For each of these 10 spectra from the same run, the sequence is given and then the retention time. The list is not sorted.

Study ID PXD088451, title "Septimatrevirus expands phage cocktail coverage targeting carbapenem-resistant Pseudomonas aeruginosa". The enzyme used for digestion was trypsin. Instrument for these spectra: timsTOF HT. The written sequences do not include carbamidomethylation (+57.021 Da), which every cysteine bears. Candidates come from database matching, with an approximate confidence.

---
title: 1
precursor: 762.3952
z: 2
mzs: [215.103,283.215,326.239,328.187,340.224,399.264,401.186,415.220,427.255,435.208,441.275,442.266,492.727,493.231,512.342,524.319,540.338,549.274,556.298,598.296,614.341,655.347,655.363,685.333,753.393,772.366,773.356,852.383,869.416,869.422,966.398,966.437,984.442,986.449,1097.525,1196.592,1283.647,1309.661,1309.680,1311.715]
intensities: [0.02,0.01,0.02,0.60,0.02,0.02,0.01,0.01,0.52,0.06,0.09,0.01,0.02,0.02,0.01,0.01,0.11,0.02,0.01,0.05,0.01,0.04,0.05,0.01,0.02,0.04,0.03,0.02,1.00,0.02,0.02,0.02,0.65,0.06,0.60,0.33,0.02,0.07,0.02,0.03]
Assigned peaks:
* 598.30 = y4
* 685.33 = y5 +S
* 772.37 = y6 +S
* 869.42 = y7 +P
* 435.21 = y7++
* 984.44 = y8 +D
* 492.73 = y8++
* 1097.53 = y9 +L
* 549.27 = y9++
* 1196.59 = y10 +V
* 1309.68 = y11 +L
* 655.35 = y11++
* 215.10 = b2 +DV
* 328.19 = b3 +L
* 427.26 = b4 +V
* 540.34 = b5 +L
* 655.36 = b6 +D
* 852.38 = y7-NH3
* 966.44 = y8-H2O
* 399.26 = a4
* 512.34 = a5
* 753.39 = precursor-H2O++
* 493.23 = y8++ 13C
First choice: DVLVLDPSSEFFR, very high, 99%
Elution time: 87.4 minutes

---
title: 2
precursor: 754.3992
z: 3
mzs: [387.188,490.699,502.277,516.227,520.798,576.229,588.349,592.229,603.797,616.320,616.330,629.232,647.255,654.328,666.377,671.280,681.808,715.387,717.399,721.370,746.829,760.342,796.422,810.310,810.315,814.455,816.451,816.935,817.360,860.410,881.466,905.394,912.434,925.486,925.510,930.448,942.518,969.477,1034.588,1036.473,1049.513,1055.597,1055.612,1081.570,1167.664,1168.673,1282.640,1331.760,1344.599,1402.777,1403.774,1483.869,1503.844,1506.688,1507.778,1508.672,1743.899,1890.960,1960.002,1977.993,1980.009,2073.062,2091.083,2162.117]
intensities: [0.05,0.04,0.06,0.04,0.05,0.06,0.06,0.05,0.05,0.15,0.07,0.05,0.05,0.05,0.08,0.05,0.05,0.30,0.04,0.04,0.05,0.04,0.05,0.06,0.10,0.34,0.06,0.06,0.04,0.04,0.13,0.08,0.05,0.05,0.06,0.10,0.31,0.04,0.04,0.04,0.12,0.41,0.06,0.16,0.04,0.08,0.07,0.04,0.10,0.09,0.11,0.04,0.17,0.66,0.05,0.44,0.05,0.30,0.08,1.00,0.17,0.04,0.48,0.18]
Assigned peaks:
* 502.28 = y4
* 616.32 = y5 +N
* 715.39 = y6 +V
* 814.46 = y7 +V
* 942.52 = y8 +Q
* 1055.60 = y9 +L
* 1168.67 = y10 +L
* 1331.76 = y11 +Y
* 666.38 = y11++
* 1402.78 = y12 +A
* 1503.84 = y13 +T
* 816.94 = y14++ +E
* 881.47 = y15++ +E
* 1890.96 = y16 +E
* 1977.99 = y17 +S
* 2091.08 = y18 +I
* 2162.12 = y19 +A
* 1081.57 = y19++
* 930.45 = b9
* 925.49 = y8-NH3
* 1743.90 = y15-H2O
* 1960.00 = y17-H2O
* 2073.06 = y18-H2O
* 912.43 = b9-H2O
* 1049.51 = b19-NH3++
* 1403.77 = y12 13C
First choice: VAISEEETAYLLQVVNAHFK, very high, 99%
Elution time: 95.0 minutes

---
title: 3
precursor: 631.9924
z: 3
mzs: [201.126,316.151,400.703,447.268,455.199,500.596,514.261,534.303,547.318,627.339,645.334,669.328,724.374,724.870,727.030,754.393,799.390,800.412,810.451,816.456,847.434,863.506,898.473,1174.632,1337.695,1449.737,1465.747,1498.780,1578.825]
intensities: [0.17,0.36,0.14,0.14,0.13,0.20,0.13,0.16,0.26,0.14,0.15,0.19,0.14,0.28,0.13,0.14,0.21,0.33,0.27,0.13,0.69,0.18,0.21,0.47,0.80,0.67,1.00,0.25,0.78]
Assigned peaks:
* 547.32 = y5
* 799.39 = y7 +HD
* 898.47 = y8 +V
* 1174.63 = y10 +YI
* 1337.70 = y11 +Y
* 1465.75 = y12 +Q
* 1578.83 = y13 +I
* 847.43 = y14++ +D
* 201.13 = b2 +SL
* 316.15 = b3 +D
* 724.37 = y12-H2O++
* 724.87 = y12-NH3++
First choice: SLDIQYYIVHDGLTTR, high, 90%
Elution time: 77.8 minutes

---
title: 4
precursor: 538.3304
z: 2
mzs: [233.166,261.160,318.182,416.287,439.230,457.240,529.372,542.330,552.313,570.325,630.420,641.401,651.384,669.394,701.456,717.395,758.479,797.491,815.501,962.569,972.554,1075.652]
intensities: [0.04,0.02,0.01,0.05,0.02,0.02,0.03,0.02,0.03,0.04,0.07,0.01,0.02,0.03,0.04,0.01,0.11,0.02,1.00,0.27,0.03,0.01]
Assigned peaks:
* 416.29 = y4
* 529.37 = y5 +L
* 630.42 = y6 +T
* 701.46 = y7 +A
* 758.48 = y8 +G
* 815.50 = y9 +G
* 962.57 = y10 +F
* 261.16 = b2 +LF
* 318.18 = b3 +G
* 717.40 = b8
* 797.49 = y9-H2O
* 233.17 = a2
* 1075.65 = precursor
First choice: LFGGATLGLVK, very high, 99%
Elution time: 72.0 minutes

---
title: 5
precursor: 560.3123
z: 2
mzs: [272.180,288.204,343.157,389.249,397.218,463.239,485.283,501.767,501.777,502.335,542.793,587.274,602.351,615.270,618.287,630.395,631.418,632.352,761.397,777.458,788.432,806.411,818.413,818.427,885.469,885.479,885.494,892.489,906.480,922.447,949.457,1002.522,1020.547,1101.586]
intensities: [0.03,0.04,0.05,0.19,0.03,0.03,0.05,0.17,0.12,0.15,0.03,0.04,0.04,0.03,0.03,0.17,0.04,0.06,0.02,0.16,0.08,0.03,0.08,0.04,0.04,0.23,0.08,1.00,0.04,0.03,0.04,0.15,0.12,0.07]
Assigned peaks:
* 288.20 = y2 +LR
* 389.25 = y3 +T
* 502.34 = y4 +I
* 630.40 = y5 +Q
* 777.46 = y6 +F
* 892.49 = y7 +D
* 1020.55 = y8 +Q
* 343.16 = b3 +VQD
* 618.29 = b5 +FQ
* 1002.52 = y8-H2O
* 501.77 = y8-H2O++
First choice: VQDFQITLR, very high, 99%
Elution time: 61.8 minutes

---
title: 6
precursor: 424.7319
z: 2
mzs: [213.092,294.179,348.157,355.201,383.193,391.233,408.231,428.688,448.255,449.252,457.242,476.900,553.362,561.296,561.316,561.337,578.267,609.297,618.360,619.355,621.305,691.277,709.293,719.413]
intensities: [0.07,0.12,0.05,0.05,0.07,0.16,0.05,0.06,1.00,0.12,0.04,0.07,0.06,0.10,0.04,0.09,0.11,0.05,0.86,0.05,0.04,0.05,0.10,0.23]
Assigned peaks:
* 294.18 = y2 +FK
* 391.23 = y3 +P
* 448.26 = y4 +G
* 561.34 = y5 +L
* 618.36 = y6 +G
* 719.41 = y7 +T
* 383.19 = b4-H2O
First choice: ETGLGPFK, very high, 99%
Elution time: 48.8 minutes

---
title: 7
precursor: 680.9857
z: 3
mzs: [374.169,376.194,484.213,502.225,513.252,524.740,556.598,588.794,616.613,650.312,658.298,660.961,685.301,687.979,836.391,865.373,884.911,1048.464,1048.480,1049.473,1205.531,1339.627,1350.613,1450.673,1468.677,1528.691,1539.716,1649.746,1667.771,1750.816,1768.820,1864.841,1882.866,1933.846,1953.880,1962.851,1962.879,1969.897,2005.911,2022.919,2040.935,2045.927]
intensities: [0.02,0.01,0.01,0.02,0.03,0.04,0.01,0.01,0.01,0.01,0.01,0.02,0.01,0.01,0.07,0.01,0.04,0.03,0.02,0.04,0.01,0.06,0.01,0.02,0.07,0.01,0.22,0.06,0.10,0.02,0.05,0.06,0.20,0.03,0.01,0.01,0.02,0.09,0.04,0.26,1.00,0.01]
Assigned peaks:
* 376.19 = y3 +SNR
* 513.25 = y4 +H
* 650.31 = y5 +H
* 836.39 = y6 +W
* 1048.46 = y8 +PD
* 524.74 = y8++
* 588.79 = y9++ +K
* 1339.63 = y10 +Y
* 1468.68 = y11 +E
* 1539.72 = y12 +A
* 1667.77 = y13 +Q
* 1768.82 = y14 +T
* 884.91 = y14++
* 1882.87 = y15 +N
* 1969.90 = y16 +S
* 374.17 = b4
* 502.23 = b5 +Q
* 865.37 = b8 +AEY
* 1205.53 = b11 +KPD
* 1528.69 = b13 +WH
* 1450.67 = y11-H2O
* 1649.75 = y13-H2O
* 1750.82 = y14-H2O
* 1864.84 = y15-H2O
* 484.21 = b5-H2O
* 2040.94 = precursor
* 1049.47 = y8 13C
First choice: ASNTQAEYKPDWHHSNR, very high, 99%
Elution time: 29.7 minutes

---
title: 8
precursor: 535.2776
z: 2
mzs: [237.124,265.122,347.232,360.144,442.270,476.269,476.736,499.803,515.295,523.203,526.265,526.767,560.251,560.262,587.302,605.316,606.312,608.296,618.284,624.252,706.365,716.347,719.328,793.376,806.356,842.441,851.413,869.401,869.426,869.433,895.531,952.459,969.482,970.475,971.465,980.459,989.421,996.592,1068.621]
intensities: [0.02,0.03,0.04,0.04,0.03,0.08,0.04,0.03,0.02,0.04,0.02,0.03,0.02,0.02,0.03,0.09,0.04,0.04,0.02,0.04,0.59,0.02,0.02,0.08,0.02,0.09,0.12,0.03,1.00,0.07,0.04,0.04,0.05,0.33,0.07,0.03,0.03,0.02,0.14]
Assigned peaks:
* 347.23 = y3 +LSK
* 476.27 = y4 +E
* 605.32 = y5 +E
* 706.37 = y6 +T
* 869.43 = y7 +Y
* 970.48 = y8 +T
* 587.30 = y5-H2O
* 851.41 = y7-H2O
* 952.46 = y8-H2O
* 476.74 = y8-H2O++
* 526.27 = precursor-H2O++
* 526.77 = precursor-NH3++
* 360.14 = int. TEE
* 523.20 = int. YTEE
First choice: VTYTEELSK, very high, 99%
Elution time: 39.7 minutes

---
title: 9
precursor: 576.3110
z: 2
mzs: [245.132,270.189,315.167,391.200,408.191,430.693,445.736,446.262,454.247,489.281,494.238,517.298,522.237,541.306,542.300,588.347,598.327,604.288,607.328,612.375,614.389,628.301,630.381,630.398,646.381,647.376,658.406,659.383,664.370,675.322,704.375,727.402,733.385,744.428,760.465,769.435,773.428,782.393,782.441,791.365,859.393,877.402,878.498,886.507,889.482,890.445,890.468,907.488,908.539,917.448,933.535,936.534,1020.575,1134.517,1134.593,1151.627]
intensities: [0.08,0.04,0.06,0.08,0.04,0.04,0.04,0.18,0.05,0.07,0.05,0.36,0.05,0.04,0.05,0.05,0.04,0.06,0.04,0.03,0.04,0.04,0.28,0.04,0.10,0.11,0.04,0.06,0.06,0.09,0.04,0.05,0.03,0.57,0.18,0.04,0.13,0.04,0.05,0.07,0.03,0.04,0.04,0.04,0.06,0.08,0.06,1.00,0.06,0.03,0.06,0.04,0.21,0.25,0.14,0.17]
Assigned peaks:
* 446.26 = y4
* 517.30 = y5 +A
* 630.38 = y6 +L
* 744.43 = y7 +N
* 907.49 = y8 +Y
* 454.25 = y8++
* 1020.58 = y9 +L
* 245.13 = b2 +ML
* 408.19 = b3 +Y
* 522.24 = b4 +N
* 315.17 = y3-H2O
* 612.38 = y6-H2O
* 727.40 = y7-NH3
* 889.48 = y8-H2O
* 890.47 = y8-NH3
* 445.74 = y8-NH3++
* 391.20 = int. LYN
First choice: MLYNLALEGK, very high, 99%
Elution time: 63.8 minutes

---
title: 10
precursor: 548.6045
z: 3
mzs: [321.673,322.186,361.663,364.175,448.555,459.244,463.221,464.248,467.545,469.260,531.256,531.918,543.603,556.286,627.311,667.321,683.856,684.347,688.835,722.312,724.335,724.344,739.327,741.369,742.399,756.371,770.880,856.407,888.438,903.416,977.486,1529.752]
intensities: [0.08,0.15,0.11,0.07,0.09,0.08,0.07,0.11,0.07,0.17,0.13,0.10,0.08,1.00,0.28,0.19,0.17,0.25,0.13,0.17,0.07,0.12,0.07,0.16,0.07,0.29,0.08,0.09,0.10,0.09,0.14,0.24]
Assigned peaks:
* 322.19 = y2 +FR
* 469.26 = y3 +F
* 556.29 = y4 +S
* 684.35 = y5 +Q
* 741.37 = y6 +G
* 888.44 = y7 +F
* 627.31 = y10++ +HLD
* 683.86 = y11++ +L
* 1529.75 = y12 +Y
* 756.37 = b6
* 667.32 = y5-NH3
* 724.34 = y6-NH3
* 739.33 = b6-NH3
First choice: NYLHLDFGQSFFR, very high, 99%
Elution time: 83.2 minutes